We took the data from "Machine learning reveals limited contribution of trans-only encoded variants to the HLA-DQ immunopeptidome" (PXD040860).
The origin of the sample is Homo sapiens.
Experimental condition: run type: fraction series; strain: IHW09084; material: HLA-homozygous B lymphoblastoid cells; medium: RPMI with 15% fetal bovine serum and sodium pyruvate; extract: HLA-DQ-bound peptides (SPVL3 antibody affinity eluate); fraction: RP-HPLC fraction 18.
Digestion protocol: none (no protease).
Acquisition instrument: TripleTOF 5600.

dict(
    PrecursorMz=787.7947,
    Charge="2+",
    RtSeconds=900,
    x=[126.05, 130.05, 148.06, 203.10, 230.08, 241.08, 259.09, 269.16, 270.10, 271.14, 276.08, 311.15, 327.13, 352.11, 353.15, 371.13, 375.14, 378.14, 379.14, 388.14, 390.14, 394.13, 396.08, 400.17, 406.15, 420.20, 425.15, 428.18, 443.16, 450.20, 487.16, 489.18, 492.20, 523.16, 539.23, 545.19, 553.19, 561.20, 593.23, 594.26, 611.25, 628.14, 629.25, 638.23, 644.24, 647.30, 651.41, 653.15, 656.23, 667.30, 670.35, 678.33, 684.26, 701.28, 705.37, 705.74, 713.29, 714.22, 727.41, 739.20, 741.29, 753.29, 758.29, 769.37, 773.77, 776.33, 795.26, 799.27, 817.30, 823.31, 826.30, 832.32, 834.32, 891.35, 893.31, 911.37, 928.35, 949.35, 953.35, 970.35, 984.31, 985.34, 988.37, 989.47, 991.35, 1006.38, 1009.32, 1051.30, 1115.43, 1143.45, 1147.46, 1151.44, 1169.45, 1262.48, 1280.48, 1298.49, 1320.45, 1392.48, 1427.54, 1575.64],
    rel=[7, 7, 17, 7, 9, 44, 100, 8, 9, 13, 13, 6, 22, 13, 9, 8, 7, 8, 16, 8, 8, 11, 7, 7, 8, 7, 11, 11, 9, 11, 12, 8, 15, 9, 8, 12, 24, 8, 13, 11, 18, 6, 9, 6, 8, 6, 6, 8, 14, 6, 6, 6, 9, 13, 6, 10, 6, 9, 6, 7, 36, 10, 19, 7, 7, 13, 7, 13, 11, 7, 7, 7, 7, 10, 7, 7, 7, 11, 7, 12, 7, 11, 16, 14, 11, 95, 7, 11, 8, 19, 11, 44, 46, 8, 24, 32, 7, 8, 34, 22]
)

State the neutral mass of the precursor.
1573.575 Da, obtained as 2 × (m/z − 1.00728).

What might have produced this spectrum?
GPGDTSNFDDYEEE
Conf.: near certain, 98%

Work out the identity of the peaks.
mz,ion
406.15,y3
799.27,y6
327.13,b4
428.18,b5
629.25,b7
776.33,b8
891.35,b9
1006.38,b10
1169.45,b11
1298.49,b12
1427.54,b13
130.05,y1-H2O
259.09,y2-H2O
388.14,y3-H2O
611.25,b7-H2O
988.37,b10-H2O
1151.44,b11-H2O
1280.48,b12-H2O
450.20,int(TSNF)

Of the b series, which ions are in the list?
b4, b5, b7, b8, b9, b10, b11, b12 and b13.

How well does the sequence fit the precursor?
By calculation the m/z is 787.7919, which means an error of +3.6 ppm.

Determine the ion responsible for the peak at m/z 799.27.
m/z 799.27 is assigned as y6, that is, the last 6 residues (DDYEEE), charge 1+.

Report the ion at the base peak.
The peak at m/z 259.09 is assigned to y2-H2O, which represents the last 2 residues (EE), charge 1+ after loss of water.